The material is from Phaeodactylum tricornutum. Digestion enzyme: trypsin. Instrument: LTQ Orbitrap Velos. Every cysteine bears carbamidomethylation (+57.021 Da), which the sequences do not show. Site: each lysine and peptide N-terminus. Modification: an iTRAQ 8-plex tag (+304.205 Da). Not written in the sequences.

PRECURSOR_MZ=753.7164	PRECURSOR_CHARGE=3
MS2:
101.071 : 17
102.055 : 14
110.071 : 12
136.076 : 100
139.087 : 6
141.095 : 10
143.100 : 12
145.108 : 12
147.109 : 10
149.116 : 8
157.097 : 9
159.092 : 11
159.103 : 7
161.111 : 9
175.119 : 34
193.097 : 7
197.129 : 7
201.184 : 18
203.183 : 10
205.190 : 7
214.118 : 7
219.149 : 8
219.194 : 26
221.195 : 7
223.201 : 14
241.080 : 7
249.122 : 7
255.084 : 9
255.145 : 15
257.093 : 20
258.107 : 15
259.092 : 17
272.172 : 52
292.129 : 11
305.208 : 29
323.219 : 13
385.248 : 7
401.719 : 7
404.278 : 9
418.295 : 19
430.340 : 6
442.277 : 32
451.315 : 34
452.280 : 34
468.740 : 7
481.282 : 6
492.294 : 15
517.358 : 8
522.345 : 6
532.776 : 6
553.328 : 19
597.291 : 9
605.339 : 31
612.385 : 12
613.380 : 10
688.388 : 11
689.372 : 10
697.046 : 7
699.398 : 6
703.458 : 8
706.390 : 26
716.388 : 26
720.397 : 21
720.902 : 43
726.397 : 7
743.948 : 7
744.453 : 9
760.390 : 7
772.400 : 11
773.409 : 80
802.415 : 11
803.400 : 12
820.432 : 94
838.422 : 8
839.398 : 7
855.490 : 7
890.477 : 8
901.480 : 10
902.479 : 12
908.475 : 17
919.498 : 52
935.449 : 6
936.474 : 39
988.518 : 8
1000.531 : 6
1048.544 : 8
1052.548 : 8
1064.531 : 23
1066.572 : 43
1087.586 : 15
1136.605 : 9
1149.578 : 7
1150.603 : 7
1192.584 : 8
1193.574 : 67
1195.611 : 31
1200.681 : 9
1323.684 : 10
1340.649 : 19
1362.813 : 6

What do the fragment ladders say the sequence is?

The precursor m/z of 753.7164 at charge 3+ translates to a neutral mass of 2258.127 Da.

The y series goes from the C-terminus, and its starting value is water plus a proton (19.018):
y1 175.119: +156.101 = R
y2 272.172: +97.053 = P
y4 442.277: +170.105 = a gap consistent with A + V, or G + L/I
y5 605.339: +163.062 = Y
y6 706.390: +101.051 = T
y7 820.432: +114.042 = N
y8 919.498: +99.066 = V
y9 1066.572: +147.074 = F
y10 1195.611: +129.039 = E
y11 1323.684: +128.073 = Q
Gap from the last y ion to MH+: 935.45 = a gap (residues unknown)

b series, N-terminal residue first, counted from a proton (1.007):
b1 452.280: +451.273 = F with the terminal +304.21
b2 553.328: +101.048 = T
b3 716.388: +163.060 = Y
b4 773.409: +57.021 = G
b5 936.474: +163.065 = Y
b6 1064.531: +128.057 = Q
b7 1193.574: +129.043 = E
b8 1340.649: +147.075 = F

Partial sequence: FTYGYQEFVNTY[170.105]PR.

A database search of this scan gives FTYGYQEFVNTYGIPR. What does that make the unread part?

Gap 170.105 -> GI (170.106)
Peptide mass: 2258.131 Da (calculated).

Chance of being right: 99%
Fragment assignments:
mz,ion
175.119,y1 +R
272.172,y2 +P
442.277,y4 +GI
605.339,y5 +Y
706.390,y6 +T
820.432,y7 +N
919.498,y8 +V
1066.572,y9 +F
1195.611,y10 +E
1323.684,y11 +Q
452.280,b1 +F
553.328,b2 +T
716.388,b3 +Y
773.409,b4 +G
936.474,b5 +Y
1064.531,b6 +Q
1193.574,b7 +E
1340.649,b8 +F
255.145,y2-NH3
802.415,y7-H2O
803.400,y7-NH3
401.719,y7-H2O(2+)
901.480,y8-H2O
902.479,y8-NH3
1048.544,y9-H2O
688.388,a3
908.475,a5
214.118,int VN
258.107,int QE
292.129,int YQ
101.071,imm Q
102.055,imm E
136.076,imm Y